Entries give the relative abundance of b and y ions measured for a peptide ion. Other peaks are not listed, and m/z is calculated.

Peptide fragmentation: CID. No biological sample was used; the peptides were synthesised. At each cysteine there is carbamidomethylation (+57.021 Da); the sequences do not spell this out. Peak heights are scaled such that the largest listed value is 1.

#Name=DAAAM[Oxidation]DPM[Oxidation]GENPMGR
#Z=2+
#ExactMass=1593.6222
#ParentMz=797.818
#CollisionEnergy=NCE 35
MZ         abundance  annotation
================================
232.140    0.04       y2
258.108    0.04       b3
329.146    0.08       b4
363.181    0.02       y3
454.192    0.01       y8++
460.234    0.45       y4
476.181    0.48       b5
502.718    0.04       y9++
560.232    0.01       y10++
574.277    0.29       y5
591.208    0.52       b6
633.749    0.11       y11++
669.268    0.58       y12++
688.261    0.01       b7
703.319    0.03       y6
704.786    0.51       y13++
740.305    0.13       y14++
760.341    0.10       y7
835.296    0.05       b8
892.318    0.02       b9
907.376    0.03       y8
1004.429   1.00       y9
1021.360   0.22       b10
1119.456   0.72       y10
1135.403   0.24       b11
1232.456   0.01       b12
1266.491   0.16       y11
1337.528   0.05       y12
1363.496   0.14       b13
1408.565   0.01       y13
1420.518   0.05       b14
$$$$

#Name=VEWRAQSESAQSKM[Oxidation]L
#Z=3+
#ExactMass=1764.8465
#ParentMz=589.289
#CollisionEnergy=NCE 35
MZ         abundance  annotation
================================
204.120    0.01       y3++
229.118    0.11       b2
247.636    0.01       y4++
279.137    0.07       y2
286.153    0.01       b4++
311.665    0.03       y5++
347.184    0.03       y6++
385.701    0.06       b6++
390.700    0.04       y7++
407.232    0.05       y3
415.198    0.02       b3
429.217    0.04       b7++
455.221    0.02       y8++
494.264    0.34       y4
498.737    0.06       y9++
537.254    0.10       b9++
571.299    0.13       b4
572.773    0.13       b10++
622.323    0.23       y5
636.802    0.18       b11++
642.336    0.02       b5
676.335    0.05       y12++
680.318    0.05       b12++
693.360    0.12       y6
744.365    0.61       b13++
769.375    1.00       y13++
770.394    0.42       b6
780.392    0.17       y7
817.883    0.58       b14++
833.896    0.11       y14++
857.426    0.03       b7
909.435    0.02       y8
986.469    0.07       b8
996.467    0.03       y9
1073.501   0.03       b9
1124.525   0.01       y10
1144.538   0.03       b10
1195.562   0.01       y11
1272.597   0.01       b11
1359.629   0.01       b12
1487.724   0.01       b13
$$$$

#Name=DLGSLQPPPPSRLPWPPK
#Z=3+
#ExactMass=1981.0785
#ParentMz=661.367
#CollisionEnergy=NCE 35
MZ         abundance  annotation
================================
229.118    0.04       b2
244.166    0.01       y2
264.152    0.01       y4++
286.140    0.01       b3
341.218    0.01       y3
369.221    0.01       y6++
373.172    0.03       b4
447.271    0.01       y7++
486.256    0.06       b5
527.298    0.01       y4
539.314    0.01       y9++
614.314    0.19       b6
623.333    0.02       b12++
624.350    0.02       y5
636.367    0.05       y11++
679.875    0.01       b13++
684.893    1.00       y12++
711.367    0.02       b7
737.434    0.01       y6
748.922    0.25       y13++
805.464    0.13       y14++
808.420    0.01       b8
821.441    0.02       b15++
848.980    0.04       y15++
869.967    0.06       b16++
877.491    0.52       y16++
893.536    0.02       y7
918.494    0.02       b17++
934.033    0.01       y17++
980.568    0.01       y8
1002.525   0.01       b10
1077.620   0.01       y9
1089.557   0.01       b11
1174.673   0.01       y10
1609.921   0.01       y14
$$$$

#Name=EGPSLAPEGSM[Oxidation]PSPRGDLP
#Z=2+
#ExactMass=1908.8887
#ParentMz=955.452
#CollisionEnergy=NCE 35
MZ         abundance  annotation
================================
284.124    0.01       b3
344.182    0.01       y3
371.156    0.01       b4
401.203    0.01       y4
484.240    0.04       b5
493.242    0.01       y9++
555.277    0.11       b6
557.304    0.02       y5
565.269    0.01       y11++
629.790    0.01       y12++
652.330    0.01       b7
654.357    0.12       y6
678.317    0.11       y13++
713.835    0.12       y14++
741.389    0.02       y7
755.354    0.02       b15++
770.377    0.03       y15++
781.373    0.05       b8
838.394    0.32       b9
838.442    0.32       y8
841.378    0.13       b17++
890.930    0.06       y18++
897.920    0.48       b18++
925.426    0.05       b10
985.477    0.05       y9
1072.462   0.12       b11
1072.509   0.12       y10
1129.531   0.12       y11
1169.514   0.01       b12
1256.546   0.04       b13
1258.573   0.03       y12
1353.599   0.01       b14
1355.626   1.00       y13
1426.663   0.29       y14
1509.700   0.01       b15
1539.747   0.02       y15
1566.722   0.01       b16
1626.779   0.01       y16
1681.749   0.01       b17
1794.833   0.01       b18
$$$$

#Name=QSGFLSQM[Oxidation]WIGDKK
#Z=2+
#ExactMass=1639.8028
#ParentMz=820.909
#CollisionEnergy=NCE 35
MZ         abundance  annotation
================================
273.119    0.03       b3
275.208    0.38       y2
390.235    0.05       y3
420.188    0.08       b4
447.231    0.36       y7++
447.256    0.36       y4
511.260    0.05       y8++
533.272    0.10       b5
560.340    0.21       y5
611.318    0.12       y10++
620.304    0.11       b6
684.853    0.07       y11++
713.363    0.29       y12++
746.420    0.47       y6
747.856    0.47       b13++
748.362    0.27       b7
756.879    1.00       y13++
893.455    0.11       y7
895.398    0.09       b8
1021.514   0.13       y8
1081.477   0.06       b9
1108.546   0.44       y9
1194.561   0.08       b10
1221.630   0.17       y10
1251.583   0.04       b11
1366.610   0.24       b12
1368.698   0.05       y11
1425.719   0.06       y12
1494.705   0.09       b13
1512.752   0.02       y13
$$$$

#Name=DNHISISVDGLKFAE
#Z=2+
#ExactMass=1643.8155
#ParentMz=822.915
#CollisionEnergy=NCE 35
MZ         abundance  annotation
================================
230.077    0.01       b2
366.166    0.06       y3
367.136    0.37       b3
384.188    0.01       b7++
390.200    0.01       y7++
433.722    0.02       b8++
480.220    0.37       b4
483.251    0.01       y9++
491.235    0.01       b9++
494.261    0.24       y4
567.252    0.13       b5
576.288    0.02       b11++
583.309    0.01       y11++
607.345    0.03       y5
639.851    0.01       y12++
640.336    0.07       b12++
664.366    0.44       y6
680.336    0.16       b6
708.380    0.34       y13++
713.870    0.58       b13++
749.388    0.63       b14++
765.402    0.57       y14++
767.368    0.12       b7
779.393    0.24       y7
866.437    0.09       b8
878.462    0.13       y8
965.494    0.61       y9
981.464    0.37       b9
1038.485   0.11       b10
1078.578   0.18       y10
1151.569   0.51       b11
1165.610   1.00       y11
1278.694   0.24       y12
1279.664   0.30       b12
1415.753   0.01       y13
1426.733   0.01       b13
1497.770   0.01       b14
1529.796   0.01       y14
$$$$

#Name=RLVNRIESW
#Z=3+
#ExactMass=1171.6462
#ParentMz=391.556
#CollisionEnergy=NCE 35
MZ         abundance  annotation
================================
185.134    0.01       b3++
205.097    0.35       y1
242.156    0.01       b4++
270.192    0.01       b2
292.129    0.41       y2
320.206    0.06       b5++
369.261    0.08       b3
376.748    0.70       b6++
402.704    0.01       y6++
421.172    0.02       y3
441.269    1.00       b7++
484.785    0.77       b8++
508.780    0.01       y8++
534.256    0.01       y4
690.357    0.01       y5
752.489    0.01       b6
804.400    0.01       y6
$$$$

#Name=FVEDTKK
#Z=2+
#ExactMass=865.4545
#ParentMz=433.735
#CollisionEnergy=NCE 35
MZ         abundance  annotation
================================
147.113    0.09       y1
246.145    0.01       y4++
247.144    0.27       b2
275.208    0.05       y2
310.666    0.01       y5++
360.200    0.06       y6++
376.187    0.17       b3
376.255    0.17       y3
491.214    0.16       b4
491.282    0.16       y4
592.261    0.05       b5
620.325    1.00       y5
719.393    0.20       y6
720.356    0.15       b6
$$$$

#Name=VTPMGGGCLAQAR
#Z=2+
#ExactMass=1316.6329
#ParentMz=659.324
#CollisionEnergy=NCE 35
MZ         abundance  annotation
================================
201.123    0.01       b2
246.156    0.01       y2
298.176    0.01       b3
374.215    0.01       y3
429.217    0.01       b4
445.219    0.01       y9++
445.252    0.01       y4
486.238    0.01       b5
510.739    0.01       y10++
543.260    0.01       b6
559.266    1.00       y11++
600.281    0.01       b7
609.790    0.02       y12++
718.366    0.01       y6
760.312    0.01       b8
775.388    0.01       y7
832.409    0.02       y8
873.396    0.01       b9
889.431    0.03       y9
944.433    0.01       b10
1020.471   0.01       y10
1072.491   0.01       b11
1117.524   0.03       y11
1143.529   0.01       b12
1218.572   0.01       y12
$$$$

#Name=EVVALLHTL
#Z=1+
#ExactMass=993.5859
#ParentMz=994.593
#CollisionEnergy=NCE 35
MZ         abundance  annotation
================================
328.187    0.01       b3
370.208    0.12       y3
399.224    0.03       b4
483.293    0.07       y4
512.308    0.11       b5
596.377    0.07       y5
625.392    0.15       b6
667.414    0.07       y6
762.451    0.54       b7
766.482    0.07       y7
863.499    1.00       b8
865.551    0.03       y8
$$$$

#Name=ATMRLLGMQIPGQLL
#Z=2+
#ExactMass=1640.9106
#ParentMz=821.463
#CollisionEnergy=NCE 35
MZ         abundance  annotation
================================
245.186    0.01       y2
304.133    0.01       b3
372.215    0.01       b7++
373.245    0.01       y3
430.266    0.01       y4
460.234    0.01       b4
527.319    0.67       y5
558.307    0.01       b10++
573.318    0.02       b5
606.833    0.01       b11++
640.403    0.09       y6
669.900    0.01       y12++
686.402    0.15       b6
699.373    0.12       b13++
735.420    0.01       y13++
743.423    0.05       b7
755.915    0.29       b14++
768.461    0.07       y7
785.944    0.02       y14++
874.464    0.09       b8
899.502    0.02       y8
956.523    0.08       y9
1002.522   0.11       b9
1069.607   0.02       y10
1115.606   1.00       b10
1182.692   0.01       y11
1212.659   0.01       b11
1269.681   0.01       b12
1338.793   0.01       y12
1397.739   0.02       b13
1469.833   0.01       y13
1510.823   0.01       b14
1570.881   0.01       y14
$$$$

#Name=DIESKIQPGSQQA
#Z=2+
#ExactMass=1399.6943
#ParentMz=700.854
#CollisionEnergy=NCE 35
MZ         abundance  annotation
================================
218.114    0.01       y2
229.118    0.01       b2
343.690    0.01       b6++
346.172    0.01       y3
358.161    0.01       b3
407.719    0.01       b7++
433.204    0.01       y4
445.193    0.02       b4
456.245    0.01       b8++
478.762    0.01       y9++
484.756    0.01       b9++
490.226    0.01       y5
522.278    0.01       y10++
528.272    0.01       b10++
573.288    0.05       b5
587.278    1.00       y6
592.301    0.01       b11++
643.341    0.02       y12++
656.331    0.06       b12++
686.372    0.07       b6
715.337    0.11       y7
814.430    0.74       b7
828.421    0.06       y8
911.483    0.02       b8
956.516    0.02       y9
968.505    0.02       b9
1043.548   0.04       y10
1055.537   0.04       b10
1172.591   0.01       y11
1183.595   0.04       b11
1285.675   0.01       y12
$$$$

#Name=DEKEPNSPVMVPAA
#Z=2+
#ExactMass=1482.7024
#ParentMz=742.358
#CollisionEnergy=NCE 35
MZ         abundance  annotation
================================
245.077    0.01       b2
258.145    0.35       y3
357.213    0.07       y4
373.172    0.03       b3
449.201    0.01       b8++
488.254    0.03       y5
502.214    0.11       b4
564.255    0.04       b10++
587.322    0.02       y6
599.267    0.03       b5
613.790    0.08       b11++
620.324    0.07       y12++
662.316    0.10       b12++
684.375    0.48       y7
684.845    0.48       y13++
697.835    0.44       b13++
713.310    0.12       b6
771.407    0.06       y8
800.342    0.09       b7
885.450    0.04       y9
897.395    0.02       b8
982.503    0.21       y10
996.463    0.11       b9
1111.545   0.08       y11
1127.504   0.11       b10
1226.572   1.00       b11
1239.640   0.01       y12
1323.625   0.01       b12
$$$$